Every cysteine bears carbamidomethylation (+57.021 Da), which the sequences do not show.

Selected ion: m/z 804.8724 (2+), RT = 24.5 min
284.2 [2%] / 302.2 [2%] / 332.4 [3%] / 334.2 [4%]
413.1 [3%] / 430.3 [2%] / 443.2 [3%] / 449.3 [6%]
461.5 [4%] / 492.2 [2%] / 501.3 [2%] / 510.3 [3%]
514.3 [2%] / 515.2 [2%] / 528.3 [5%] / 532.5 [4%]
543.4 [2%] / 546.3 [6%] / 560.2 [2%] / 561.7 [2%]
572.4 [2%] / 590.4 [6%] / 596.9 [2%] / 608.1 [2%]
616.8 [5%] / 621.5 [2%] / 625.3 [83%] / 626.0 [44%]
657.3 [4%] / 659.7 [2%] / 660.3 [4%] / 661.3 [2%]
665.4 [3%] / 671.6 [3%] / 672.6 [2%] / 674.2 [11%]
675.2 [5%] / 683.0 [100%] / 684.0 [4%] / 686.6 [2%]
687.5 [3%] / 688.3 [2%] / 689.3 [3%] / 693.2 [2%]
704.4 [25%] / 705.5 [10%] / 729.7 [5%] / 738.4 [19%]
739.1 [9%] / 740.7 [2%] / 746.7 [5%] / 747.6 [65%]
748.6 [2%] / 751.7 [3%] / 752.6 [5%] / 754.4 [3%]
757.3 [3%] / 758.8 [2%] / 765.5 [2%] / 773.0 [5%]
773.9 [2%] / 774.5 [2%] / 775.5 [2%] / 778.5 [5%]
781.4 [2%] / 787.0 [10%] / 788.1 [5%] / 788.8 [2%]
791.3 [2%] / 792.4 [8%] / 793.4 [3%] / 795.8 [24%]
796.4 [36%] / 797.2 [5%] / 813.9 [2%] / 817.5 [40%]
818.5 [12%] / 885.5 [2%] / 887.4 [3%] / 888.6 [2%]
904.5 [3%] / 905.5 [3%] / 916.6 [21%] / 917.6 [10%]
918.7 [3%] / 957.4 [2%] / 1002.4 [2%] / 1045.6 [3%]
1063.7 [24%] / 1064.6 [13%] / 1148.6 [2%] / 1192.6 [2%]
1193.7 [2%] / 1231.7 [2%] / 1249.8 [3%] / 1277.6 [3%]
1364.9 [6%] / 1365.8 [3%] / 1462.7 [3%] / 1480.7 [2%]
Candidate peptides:
1) DEN[+0.9840]GEFVLNEEGKK	firm
Modifications: deamidation on N3 | Formula: C68H105N17O28 | Calculated mass: 1607.7315 Da | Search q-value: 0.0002 | Neutral mass: 1607.730 Da
Ion assignments: 683.0 is y12 2+, 625.3 is y11 2+, 747.6 is y13 2+, 817.5 is y7, 704.4 is y6, 1063.7 is y9, 795.8 is parent-H2O 2+, 916.6 is y8, 738.4 is y13-H2O 2+, 1064.6 is y9 13C, 818.5 is y7 13C, 705.5 is y6 13C, 917.6 is y8 13C, 792.4 is b7, 590.4 is y5, 1364.9 is y12, 546.3 is b5, 528.3 is b5-H2O, 1249.8 is y11, 1462.7 is b13, 665.4 is a6, 793.4 is b7 13C, 887.4 is b8-H2O, 332.4 is y3, 1045.6 is y9-H2O, 905.5 is b8, 1277.6 is b11, 1365.8 is y12 13C, 1192.6 is y10, 1148.6 is b10, 693.2 is b6, 1193.7 is y10 13C

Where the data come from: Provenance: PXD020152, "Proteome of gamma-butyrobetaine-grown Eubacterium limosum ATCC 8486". The origin of the sample is Eubacterium limosum. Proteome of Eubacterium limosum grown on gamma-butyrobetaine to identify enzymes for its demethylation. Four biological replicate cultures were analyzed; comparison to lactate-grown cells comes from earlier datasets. Experimental condition: strain: ATCC 8486; genome: CP019962.1; material: cells; treatment: gamma-butyrobetaine as growth substrate; dose: 50 mM; medium: defined anaerobic low salt medium. Proteolysis: trypsin. Note that the instrument was Orbitrap Fusion. The fragment scans are low resolution (about ±0.5 m/z).